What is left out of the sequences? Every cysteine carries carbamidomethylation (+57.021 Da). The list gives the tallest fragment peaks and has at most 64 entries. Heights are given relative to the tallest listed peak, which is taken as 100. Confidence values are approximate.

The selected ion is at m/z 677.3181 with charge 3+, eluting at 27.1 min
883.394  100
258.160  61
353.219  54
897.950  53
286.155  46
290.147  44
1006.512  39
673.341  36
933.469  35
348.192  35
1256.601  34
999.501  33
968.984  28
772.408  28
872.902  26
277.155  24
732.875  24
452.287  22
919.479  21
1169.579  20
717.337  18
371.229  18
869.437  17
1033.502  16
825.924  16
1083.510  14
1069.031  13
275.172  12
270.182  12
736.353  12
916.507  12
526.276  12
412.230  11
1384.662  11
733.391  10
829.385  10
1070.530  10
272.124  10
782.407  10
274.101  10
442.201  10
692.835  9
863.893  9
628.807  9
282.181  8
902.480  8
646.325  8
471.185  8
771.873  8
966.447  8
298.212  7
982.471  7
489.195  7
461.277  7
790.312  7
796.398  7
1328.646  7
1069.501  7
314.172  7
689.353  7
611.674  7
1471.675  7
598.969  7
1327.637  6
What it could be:
1. VWSDASGASYSFVFNHAGK (confidence 99%)
Error: -0.3 ppm; Share of listed intensity explained: 36%; Backbone bonds with an ion: 15 of 18; Precursor neutral mass: 2028.932 Da; Stretches of unproven order: V1-W2, A17-K19
Peak annotations: y3 +AGK at 275.17 | y4 +H at 412.23 | y5 +N at 526.28 | y6 +F at 673.34 | y7 +V at 772.41 | y8 +F at 919.48 | y9 +S at 1006.51 | y10 +Y at 1169.58 | y11 +S at 1256.60 | y11²⁺ at 628.81 | y12 +A at 1327.64 | y13 +G at 1384.66 | y13²⁺ at 692.84 | y14²⁺ +S at 736.35 | y15²⁺ +A at 771.87 | y16²⁺ +D at 829.39 | y17²⁺ +S at 872.90 | b2 +VW at 286.16 | y17-H2O²⁺ at 863.89 | a2 at 258.16 | int(SDA) at 274.10 | y12 iso1 at 1328.65

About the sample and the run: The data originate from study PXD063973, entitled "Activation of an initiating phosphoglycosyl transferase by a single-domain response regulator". The sample comes from Myxococcus xanthus DK 1622. Sample details: strain: DK1622 background; material: cells. The proteins had been digested by trypsin. Recorded with HCD fragmentation (instrument: Orbitrap Exploris 480).